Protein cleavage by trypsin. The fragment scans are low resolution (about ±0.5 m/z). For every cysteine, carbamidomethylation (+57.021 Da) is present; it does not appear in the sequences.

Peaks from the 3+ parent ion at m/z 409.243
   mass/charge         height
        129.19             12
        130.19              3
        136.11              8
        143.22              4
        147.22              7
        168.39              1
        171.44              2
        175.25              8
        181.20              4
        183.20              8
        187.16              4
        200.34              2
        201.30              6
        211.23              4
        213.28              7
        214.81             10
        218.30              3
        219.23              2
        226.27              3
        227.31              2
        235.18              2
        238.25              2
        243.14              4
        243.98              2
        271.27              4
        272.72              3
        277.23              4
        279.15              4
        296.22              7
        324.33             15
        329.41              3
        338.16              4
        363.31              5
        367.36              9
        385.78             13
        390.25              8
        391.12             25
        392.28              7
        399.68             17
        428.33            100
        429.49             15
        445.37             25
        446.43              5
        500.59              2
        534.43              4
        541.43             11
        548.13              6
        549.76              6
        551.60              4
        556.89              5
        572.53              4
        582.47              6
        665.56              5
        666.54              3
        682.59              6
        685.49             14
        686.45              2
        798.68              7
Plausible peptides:
1. [Acetyl]-SAARTLRVPGR 55%
2. anything else 45%
Observed mass: 1224.707 Da
Labelled peaks: 175.25 y1; 183.20 b2-H2O; 201.30 b2; 214.81 b4^2 or y4^2; 329.41 y3; 391.12 b7-H2O^2 or y7-H2O^2; 399.68 y7^2 or b7^2; 428.33 y4 or b4